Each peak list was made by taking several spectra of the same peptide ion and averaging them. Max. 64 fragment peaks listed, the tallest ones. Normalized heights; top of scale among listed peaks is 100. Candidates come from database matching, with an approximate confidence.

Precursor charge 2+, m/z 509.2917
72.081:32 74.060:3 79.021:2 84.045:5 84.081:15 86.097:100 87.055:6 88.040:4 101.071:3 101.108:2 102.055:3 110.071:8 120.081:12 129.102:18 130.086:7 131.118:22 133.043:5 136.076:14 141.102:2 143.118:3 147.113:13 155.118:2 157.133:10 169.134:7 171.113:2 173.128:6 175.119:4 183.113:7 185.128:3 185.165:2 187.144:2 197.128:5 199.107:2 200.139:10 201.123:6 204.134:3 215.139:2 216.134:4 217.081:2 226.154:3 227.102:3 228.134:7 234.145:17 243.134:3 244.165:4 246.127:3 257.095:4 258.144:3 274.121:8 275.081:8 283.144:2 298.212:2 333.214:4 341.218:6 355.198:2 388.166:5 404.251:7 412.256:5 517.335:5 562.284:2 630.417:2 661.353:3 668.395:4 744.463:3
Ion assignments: 147.113 is y1, 234.145 is y2, 333.214 is y3, 404.251 is y4, 517.335 is y5, 630.417 is y6, 744.463 is y7, 274.121 is b2, 388.166 is b3, 129.102 is y1-18, 130.086 is y1-17, 216.134 is y2-18, 246.127 is a2, 143.118 is AV-28 internal, 157.133 is LA-28 internal, 171.113 is AV internal, 185.128 is LA internal, 200.139 is NI-28 internal, 228.134 is NI internal, 258.144 is AVS internal, 275.081 is C[Carbamidomethyl]N internal, 298.212 is ILA internal, 341.218 is NIL internal, 412.256 is NILA internal, 72.081 is imm(V), 84.081 is imm(K-17), 86.097 is imm(L/I), 87.055 is imm(N), 101.108 is imm(K), 133.043 is imm(C(cam))
Proposed sequence: LC[Carbamidomethyl]NILAVSK - very high
Modified residues: carbamidomethylation on C2
Formula: C44H80N12O13S

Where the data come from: Sampled organism(s): Escherichia coli. Precursor fragmentation: HCD.